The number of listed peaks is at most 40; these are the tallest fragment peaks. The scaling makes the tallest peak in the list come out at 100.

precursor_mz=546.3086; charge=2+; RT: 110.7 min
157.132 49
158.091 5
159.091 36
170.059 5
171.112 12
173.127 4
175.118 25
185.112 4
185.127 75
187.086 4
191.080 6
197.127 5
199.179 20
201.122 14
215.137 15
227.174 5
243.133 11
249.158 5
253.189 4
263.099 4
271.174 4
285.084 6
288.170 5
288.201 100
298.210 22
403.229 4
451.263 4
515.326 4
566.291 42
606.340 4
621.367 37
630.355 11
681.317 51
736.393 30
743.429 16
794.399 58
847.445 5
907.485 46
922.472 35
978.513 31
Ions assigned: 175.12 y1, 288.20 y2, 403.23 y3, 566.29 y4, 681.32 y5, 794.40 y6, 907.49 y7, 978.51 y8, 185.13 b2, 298.21 b3, 158.09 y1-17, 271.17 y2-17, 157.13 a2, 199.18 internal LL-28, 227.17 internal LL
Call: IALLDYDLR - 99%
Precursor error: +0.4 ppm
Matched intensity: 65%
Bond coverage: 8 of 8
Measured neutral mass: 1090.603 Da

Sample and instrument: The sample was digested using trypsin. Acquisition instrument: Q Exactive.